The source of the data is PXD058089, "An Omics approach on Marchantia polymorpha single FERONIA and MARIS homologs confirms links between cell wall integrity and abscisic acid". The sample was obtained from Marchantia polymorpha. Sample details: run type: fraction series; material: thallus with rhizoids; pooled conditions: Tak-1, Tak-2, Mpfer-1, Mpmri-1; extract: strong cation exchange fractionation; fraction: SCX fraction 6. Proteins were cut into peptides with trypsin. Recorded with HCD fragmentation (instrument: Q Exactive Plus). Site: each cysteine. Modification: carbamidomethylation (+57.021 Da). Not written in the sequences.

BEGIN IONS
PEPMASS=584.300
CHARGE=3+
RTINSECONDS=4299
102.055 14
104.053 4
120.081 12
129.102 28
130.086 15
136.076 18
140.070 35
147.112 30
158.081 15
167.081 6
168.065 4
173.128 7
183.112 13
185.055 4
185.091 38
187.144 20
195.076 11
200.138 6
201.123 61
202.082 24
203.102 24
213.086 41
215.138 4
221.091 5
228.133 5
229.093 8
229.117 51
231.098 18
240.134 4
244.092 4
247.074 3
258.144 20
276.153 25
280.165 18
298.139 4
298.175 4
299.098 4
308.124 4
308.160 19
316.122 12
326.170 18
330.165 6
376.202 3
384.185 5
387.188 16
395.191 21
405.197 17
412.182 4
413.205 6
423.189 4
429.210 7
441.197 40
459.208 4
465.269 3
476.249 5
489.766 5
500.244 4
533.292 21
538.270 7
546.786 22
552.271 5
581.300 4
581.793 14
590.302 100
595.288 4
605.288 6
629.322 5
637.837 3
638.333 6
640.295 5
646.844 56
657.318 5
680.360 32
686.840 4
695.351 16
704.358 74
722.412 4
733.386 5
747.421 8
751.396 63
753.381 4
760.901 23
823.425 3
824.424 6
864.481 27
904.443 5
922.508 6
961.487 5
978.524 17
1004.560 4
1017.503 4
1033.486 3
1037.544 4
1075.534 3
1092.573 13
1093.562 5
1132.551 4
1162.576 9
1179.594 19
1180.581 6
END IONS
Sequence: ETLDLSNNLAFKEEK
Probability: 99%
Modifications: none
Formula: C76H123N19O28
Theoretical neutral mass: 1749.8785 Da
Share of listed intensity explained: 76%
Bond coverage: 13 of 14
Neutral mass: 1749.878 Da
Fragment assignments: 102.055 a1, 120.081 Imm-F, 129.102 y1-H2O, 130.086 y1-NH3, 147.112 y1, 173.128 LS-CO internal, 183.112 LS-H2O internal, 187.144 TL-CO internal, 200.138 NL-CO internal, 201.123 LS internal, 202.082 SN internal, 203.102 y3++, 213.086 b2-H2O, 215.138 TL internal, 228.133 NL internal, 229.093 NN internal, 229.117 LD internal, 231.098 b2, 258.144 y2-H2O, 276.153 y2, 316.122 SNN internal, 326.170 b3-H2O, 330.165 TLD internal, 376.202 y6++, 387.188 y3-H2O, 405.197 y3, 429.210 LSNN internal, 441.197 b4-H2O, 459.208 b4, 476.249 AFKE internal, 489.766 y8++, 533.292 y4, 538.270 y9-NH3++, 546.786 y9++, 581.300 y10-H2O++, 581.793 y10-NH3++, 590.302 y10++, 637.837 y11-H2O++, 638.333 y11-NH3++, 646.844 y11++, 680.360 y5, 695.351 y12-H2O++, 704.358 y12++, 733.386 y6-H2O, 751.396 y6, 760.901 y13++, 864.481 y7, 978.524 y8, 1075.534 y9-NH3, 1092.573 y9, 1162.576 y10-NH3, 1179.594 y10